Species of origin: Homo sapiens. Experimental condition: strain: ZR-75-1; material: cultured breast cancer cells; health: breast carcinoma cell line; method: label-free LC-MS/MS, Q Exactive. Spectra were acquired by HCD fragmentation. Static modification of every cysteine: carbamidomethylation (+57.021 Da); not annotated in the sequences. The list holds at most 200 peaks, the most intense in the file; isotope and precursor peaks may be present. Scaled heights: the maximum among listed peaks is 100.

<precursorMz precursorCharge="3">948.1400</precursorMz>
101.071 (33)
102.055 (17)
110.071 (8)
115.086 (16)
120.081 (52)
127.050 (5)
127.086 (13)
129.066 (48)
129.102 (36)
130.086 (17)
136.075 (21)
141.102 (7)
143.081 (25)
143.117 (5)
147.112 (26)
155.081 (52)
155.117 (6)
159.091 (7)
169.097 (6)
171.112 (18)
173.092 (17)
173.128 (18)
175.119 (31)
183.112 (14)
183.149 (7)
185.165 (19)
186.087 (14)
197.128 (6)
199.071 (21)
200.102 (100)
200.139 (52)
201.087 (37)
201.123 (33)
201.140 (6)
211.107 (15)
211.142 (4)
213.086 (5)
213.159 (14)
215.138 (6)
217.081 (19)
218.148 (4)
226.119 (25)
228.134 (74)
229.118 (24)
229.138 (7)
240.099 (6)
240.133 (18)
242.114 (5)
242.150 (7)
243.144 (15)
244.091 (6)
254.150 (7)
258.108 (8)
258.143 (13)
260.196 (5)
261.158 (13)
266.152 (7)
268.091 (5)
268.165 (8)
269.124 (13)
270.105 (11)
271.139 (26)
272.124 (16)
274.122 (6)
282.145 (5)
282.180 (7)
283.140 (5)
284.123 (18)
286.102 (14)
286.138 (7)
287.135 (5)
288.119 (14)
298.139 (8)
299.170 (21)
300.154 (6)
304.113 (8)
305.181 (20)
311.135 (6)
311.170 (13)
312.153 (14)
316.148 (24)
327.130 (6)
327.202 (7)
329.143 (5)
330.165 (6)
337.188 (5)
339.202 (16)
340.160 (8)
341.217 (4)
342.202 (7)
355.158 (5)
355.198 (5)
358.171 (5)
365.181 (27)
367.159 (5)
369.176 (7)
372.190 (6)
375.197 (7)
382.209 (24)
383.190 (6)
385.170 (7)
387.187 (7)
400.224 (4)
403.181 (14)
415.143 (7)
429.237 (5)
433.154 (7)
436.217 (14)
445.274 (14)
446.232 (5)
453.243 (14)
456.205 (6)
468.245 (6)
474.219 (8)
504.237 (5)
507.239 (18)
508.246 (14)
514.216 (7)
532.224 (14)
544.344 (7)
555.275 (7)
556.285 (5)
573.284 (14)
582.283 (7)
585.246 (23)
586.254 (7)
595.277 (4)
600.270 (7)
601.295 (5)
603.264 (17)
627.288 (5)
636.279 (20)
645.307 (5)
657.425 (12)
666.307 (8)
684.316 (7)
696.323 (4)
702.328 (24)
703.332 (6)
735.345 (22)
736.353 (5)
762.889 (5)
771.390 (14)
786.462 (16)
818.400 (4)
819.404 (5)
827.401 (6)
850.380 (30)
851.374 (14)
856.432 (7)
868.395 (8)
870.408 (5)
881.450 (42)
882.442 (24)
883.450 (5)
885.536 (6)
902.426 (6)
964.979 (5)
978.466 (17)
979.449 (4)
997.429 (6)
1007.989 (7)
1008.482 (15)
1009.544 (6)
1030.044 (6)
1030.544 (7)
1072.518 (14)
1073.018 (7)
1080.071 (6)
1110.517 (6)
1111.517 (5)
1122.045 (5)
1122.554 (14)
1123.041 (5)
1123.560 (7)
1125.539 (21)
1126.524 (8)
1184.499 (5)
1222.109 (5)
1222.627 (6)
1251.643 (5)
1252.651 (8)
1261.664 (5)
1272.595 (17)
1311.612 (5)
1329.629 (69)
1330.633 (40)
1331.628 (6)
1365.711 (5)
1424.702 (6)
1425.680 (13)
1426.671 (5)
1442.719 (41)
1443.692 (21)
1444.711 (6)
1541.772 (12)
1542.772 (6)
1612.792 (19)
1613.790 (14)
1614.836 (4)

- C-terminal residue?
  Residue: lysine (K).

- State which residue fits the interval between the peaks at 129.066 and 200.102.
  Gap of 71.036 observed, consistent with residue mass 71.037 for alanine (A).

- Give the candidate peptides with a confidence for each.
  #1 GAAAESLVESSEVAVIGFFKDVESDSAK, 99%

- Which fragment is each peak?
  101.071 a2, 102.055 immonium E, 120.081 immonium F, 129.066 b2, 129.102 y1-18, 130.086 y1-17, 147.112 y1, 200.102 b3, 200.139 y2-18, 201.123 y2-17, 201.140 y2-18 iso1, 218.148 y2, 243.144 a4, 270.105 internal AES-18, 271.139 b4, 272.124 internal AAE, 282.145 internal EVA-18, 286.102 internal ESS-18, 288.119 internal AES, 298.139 internal VES-18, 300.154 internal EVA, 304.113 internal ESS, 305.181 y3, 312.153 internal ESL-18, 316.148 internal VES, 330.165 internal ESL, 341.217 internal AVIG, 342.202 internal LVE, 387.187 internal SEVA, 403.181 y4-17, 433.154 internal ESSE, 507.239 y5, 582.283 b7-18, 636.279 y6, 735.345 y7, 736.353 y7 iso1, 762.889 y14-17^2+, 771.390 y14^2+, 850.380 y8, 856.432 y16^2+, 978.466 y9, 1007.989 y19^2+, 1008.482 y19^2+ iso1, 1072.518 y20^2+, 1073.018 y20^2+ iso1, 1122.045 y21^2+, 1125.539 y10, 1222.109 y23^2+, 1272.595 y11, 1311.612 y12-18, 1329.629 y12, 1330.633 y12 iso1, 1331.628 y12 iso2, 1424.702 y13-18, 1425.680 y13-17, 1426.671 y13-17 iso1, 1442.719 y13, 1541.772 y14, 1542.772 y14 iso1, 1612.792 y15, 1613.790 y15 iso1

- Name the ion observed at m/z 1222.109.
  It is y23^2+ at m/z 1222.109: the last 23 residues (SLVESSEVAVIGFFKDVESDSAK), charge 2+.

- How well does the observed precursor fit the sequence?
  The calculated m/z comes out at 948.1379, for an error of +2.2 ppm.

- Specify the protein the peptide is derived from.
  Protein disulfide-isomerase (P4HB, P07237), residues 143 to 170.